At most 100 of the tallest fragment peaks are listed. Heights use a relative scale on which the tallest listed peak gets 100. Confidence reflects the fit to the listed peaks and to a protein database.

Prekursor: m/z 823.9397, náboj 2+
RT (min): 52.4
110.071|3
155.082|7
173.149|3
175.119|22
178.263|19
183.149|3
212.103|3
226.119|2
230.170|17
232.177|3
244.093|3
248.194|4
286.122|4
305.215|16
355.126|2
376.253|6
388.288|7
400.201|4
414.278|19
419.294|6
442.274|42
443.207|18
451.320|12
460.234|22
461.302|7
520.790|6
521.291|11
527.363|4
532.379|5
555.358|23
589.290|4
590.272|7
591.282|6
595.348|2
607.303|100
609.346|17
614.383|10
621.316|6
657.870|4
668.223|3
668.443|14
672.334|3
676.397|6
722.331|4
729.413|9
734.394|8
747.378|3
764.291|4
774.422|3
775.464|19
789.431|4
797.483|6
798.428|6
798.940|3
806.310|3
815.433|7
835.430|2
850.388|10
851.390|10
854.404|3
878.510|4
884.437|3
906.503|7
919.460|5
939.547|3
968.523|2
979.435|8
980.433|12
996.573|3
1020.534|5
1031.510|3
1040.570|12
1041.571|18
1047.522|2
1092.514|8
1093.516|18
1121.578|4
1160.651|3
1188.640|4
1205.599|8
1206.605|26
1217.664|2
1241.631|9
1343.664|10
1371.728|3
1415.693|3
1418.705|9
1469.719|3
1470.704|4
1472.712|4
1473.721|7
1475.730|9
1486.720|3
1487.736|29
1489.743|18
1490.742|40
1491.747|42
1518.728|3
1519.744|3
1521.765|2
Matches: {"[+304.2071]-HLIEQDFPGMR": "confident, 99%"}
Modified residues: a TMTpro tag on the N-terminus
Calculated monoisotopic mass: 1645.8571 Da
Mass error: +4.7 ppm
Bonds covered: 8 of 10
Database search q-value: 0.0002
Observed mass: 1645.865 Da
Order taken from the database: P8-M10
Marked peaks:
607.303  y5
442.274  b1
555.358  b2
175.119  y1
460.234  y4
414.278  a1
443.207  y4-NH3
305.215  tag ion
668.443  b3
1040.570  b6
851.390  y7 isotope
850.388  y7
1092.514  y9
1205.599  y10
979.435  y8
590.272  y5-NH3
520.790  b6 2+
797.483  b4
527.363  a2
722.331  y6
286.122  internal PGM
110.071  H immonium

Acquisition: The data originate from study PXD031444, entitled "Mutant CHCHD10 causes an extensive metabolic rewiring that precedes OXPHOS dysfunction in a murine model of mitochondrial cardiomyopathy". Sample from Mus musculus. Recorded for this sample: material: heart. The protein sample was treated with trypsin for digestion. The spectra come from Orbitrap Fusion Lumos, and fragmentation was by HCD.